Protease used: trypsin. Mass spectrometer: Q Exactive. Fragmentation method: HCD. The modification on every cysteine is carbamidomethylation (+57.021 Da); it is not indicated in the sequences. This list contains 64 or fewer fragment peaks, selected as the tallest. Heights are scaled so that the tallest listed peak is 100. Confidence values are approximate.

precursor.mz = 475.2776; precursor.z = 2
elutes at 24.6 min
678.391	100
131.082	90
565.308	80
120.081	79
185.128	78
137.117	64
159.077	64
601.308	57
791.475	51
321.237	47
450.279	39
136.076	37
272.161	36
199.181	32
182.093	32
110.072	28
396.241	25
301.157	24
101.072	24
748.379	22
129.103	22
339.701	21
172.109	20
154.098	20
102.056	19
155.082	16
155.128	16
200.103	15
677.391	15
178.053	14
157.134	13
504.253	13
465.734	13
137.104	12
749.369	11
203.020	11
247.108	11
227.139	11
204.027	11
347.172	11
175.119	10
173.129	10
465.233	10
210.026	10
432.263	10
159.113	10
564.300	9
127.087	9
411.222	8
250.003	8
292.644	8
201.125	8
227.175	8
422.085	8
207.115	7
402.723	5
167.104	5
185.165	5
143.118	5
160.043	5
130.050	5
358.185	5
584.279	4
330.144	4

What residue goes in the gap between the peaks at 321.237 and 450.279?
Delta = 129.042; match: glutamate (E) (residue mass 129.043).

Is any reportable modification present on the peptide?
Yes, it carries a heavy SILAC label on K7 and a heavy SILAC label on R8.

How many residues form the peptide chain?
8 residues.

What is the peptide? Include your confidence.
1. SALLDEK(+8)R(+10) - near certain, 99%

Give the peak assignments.
| m/z | ion |
|---|---|
| 102.056 | immonium E |
| 131.082 | a2 |
| 159.077 | b2 |
| 185.128 | y1 |
| 199.181 | internal-LL-CO |
| 227.175 | internal-LL |
| 272.161 | b3 |
| 321.237 | y2 |
| 339.701 | y5++ |
| 396.241 | y6++ |
| 450.279 | y3 |
| 565.308 | y4 |
| 678.391 | y5 |
| 791.475 | y6 |

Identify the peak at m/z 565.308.
m/z 565.308 is labelled y4, which refers to the last 4 residues (DEKR), charge 1+.

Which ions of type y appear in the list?
y1, y2, y3, y4, y5 and y6.

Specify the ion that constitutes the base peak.
m/z 678.391 is y5: the last 5 residues (LDEKR), charge 1+.